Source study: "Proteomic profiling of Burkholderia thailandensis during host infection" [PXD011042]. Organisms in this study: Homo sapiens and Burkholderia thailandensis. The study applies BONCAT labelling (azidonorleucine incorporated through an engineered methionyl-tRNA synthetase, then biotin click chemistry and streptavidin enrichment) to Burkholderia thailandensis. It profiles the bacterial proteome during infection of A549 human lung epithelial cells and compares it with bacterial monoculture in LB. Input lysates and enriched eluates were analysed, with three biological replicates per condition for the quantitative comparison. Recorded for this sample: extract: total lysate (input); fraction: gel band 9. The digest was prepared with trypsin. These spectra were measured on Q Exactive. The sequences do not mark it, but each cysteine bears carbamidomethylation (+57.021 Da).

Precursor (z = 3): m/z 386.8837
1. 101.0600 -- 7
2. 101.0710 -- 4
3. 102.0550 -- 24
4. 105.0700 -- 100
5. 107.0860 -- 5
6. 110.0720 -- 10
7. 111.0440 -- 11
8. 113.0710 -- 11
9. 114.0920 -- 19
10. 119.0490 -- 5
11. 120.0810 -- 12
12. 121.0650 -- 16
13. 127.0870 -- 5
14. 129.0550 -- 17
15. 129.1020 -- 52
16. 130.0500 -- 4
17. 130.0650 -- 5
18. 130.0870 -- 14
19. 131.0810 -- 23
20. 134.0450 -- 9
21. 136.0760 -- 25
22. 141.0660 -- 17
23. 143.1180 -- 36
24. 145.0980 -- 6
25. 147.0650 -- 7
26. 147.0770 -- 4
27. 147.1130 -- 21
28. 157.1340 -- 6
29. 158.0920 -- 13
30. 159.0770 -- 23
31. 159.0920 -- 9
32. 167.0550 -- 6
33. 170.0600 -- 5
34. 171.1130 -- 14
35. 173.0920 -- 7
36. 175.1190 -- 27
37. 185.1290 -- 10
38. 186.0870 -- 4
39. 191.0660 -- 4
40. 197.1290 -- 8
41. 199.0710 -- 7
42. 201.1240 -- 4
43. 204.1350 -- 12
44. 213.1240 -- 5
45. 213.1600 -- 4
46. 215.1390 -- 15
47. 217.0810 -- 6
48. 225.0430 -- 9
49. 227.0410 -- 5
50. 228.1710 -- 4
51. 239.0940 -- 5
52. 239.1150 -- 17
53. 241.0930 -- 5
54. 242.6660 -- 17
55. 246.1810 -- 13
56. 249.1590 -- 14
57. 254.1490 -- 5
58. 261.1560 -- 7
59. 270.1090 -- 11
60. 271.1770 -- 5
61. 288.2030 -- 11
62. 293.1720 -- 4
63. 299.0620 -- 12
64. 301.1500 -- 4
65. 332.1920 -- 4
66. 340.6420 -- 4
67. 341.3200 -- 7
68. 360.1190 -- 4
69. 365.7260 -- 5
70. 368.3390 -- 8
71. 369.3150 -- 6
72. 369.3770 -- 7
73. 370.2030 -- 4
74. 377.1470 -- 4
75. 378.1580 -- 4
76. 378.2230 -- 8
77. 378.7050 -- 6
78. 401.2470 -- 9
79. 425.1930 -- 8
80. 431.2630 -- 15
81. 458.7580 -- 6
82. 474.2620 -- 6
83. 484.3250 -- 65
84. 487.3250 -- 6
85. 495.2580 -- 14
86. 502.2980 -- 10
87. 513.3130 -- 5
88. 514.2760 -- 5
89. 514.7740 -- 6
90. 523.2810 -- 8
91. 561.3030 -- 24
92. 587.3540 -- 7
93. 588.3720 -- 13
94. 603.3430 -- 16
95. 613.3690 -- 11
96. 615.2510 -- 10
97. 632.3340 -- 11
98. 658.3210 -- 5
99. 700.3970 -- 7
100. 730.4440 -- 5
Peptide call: LEDAGAKVEVK - very likely
Modifications: none
Formula: C50H87N13O18
Calculated mass: 1157.6292 Da
Backbone bonds with an ion: 6 of 10
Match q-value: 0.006
From protein: Large ribosomal subunit protein bL12 (rplL, Q2SU18)
Species: Burkholderia thailandensis
Order not fixed by the main ion series: G5-E9
Interpreted peaks:
102.0550 → immonium E
129.1020 → y1-H2O
130.0870 → y1-NH3
147.1130 → y1
215.1390 → a2
228.1710 → y2-H2O
246.1810 → y2
365.7260 → y7++
401.2470 → y8++
458.7580 → y9++
514.2760 → y10-H2O++
514.7740 → y10-H2O++ iso1
523.2810 → y10++
730.4440 → y7